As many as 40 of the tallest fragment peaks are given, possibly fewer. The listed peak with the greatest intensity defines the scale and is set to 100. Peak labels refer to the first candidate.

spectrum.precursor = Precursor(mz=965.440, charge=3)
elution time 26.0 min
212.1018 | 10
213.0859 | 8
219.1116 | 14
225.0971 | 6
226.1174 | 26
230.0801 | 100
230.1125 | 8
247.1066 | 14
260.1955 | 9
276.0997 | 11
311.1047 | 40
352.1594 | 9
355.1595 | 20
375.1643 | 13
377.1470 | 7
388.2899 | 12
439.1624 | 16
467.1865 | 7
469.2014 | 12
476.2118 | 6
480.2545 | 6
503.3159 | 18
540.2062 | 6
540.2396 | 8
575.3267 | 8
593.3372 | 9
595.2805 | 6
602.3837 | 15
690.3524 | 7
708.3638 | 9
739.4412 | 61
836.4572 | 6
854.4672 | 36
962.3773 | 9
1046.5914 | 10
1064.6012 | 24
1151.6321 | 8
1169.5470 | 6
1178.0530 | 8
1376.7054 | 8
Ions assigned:
| m/z | ion |
|---|---|
| 260.1955 | y2 +LK |
| 388.2899 | y3 +K |
| 503.3159 | y4 +D |
| 602.3837 | y5 +V |
| 739.4412 | y6 +H |
| 854.4672 | y7 +N[Deamidated] |
| 1064.6012 | y9 +PI |
| 1151.6321 | y10 +S |
| 1178.0530 | y21++ |
| 311.1047 | b2 +YM[Oxidation] |
| 439.1624 | b3 +Q |
| 540.2062 | b4 +T |
| 836.4572 | y7-H2O |
| 1046.5914 | y9-H2O |
| 1376.7054 | y12-NH3 |
| 1169.5470 | y21-NH3++ |
| 247.1066 | b2-CH4SO |
| 375.1643 | b3-CH4SO |
| 476.2118 | b4-CH4SO |
| 212.1018 | internal QT-H2O |
| 226.1174 | internal PQ |
| 230.1125 | internal QT |
| 276.0997 | internal M[Oxidation]Q |
| 352.1594 | internal N[Deamidated]HV |
| 355.1595 | internal PQE |
| 377.1470 | internal M[Oxidation]QT |
| 467.1865 | internal N[Deamidated]HVD |
| 469.2014 | internal PQEN |
| 480.2545 | internal HVDK |
| 540.2396 | internal PQENA |
ID: YM[Oxidation]QTPQENASGYDQNSPIN[Deamidated]HVDKLK
Probability: 0.90
Modified residues: oxidation on M2 and deamidation on N19 | Theoretical neutral mass: 2893.3189 Da | Matched intensity: 71% | Backbone bonds with an ion: 11 of 24 | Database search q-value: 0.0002 | Protein match: Peptidase family S9B, dipeptidylpeptidase IV domain protein (Fjoh_1419, A5FK22) | Residues: 633-657 | Organism: Flavobacterium johnsoniae | Precursor neutral mass: 2893.298 Da

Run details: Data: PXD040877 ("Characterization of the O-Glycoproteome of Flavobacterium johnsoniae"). The sample was prepared from Flavobacterium johnsoniae UW101. Experimental condition: strain: UW101; material: soluble fraction; extract: SDS-PAGE gel bands, trypsin digest. The proteins underwent trypsin digestion. The instrument was Orbitrap Fusion Lumos.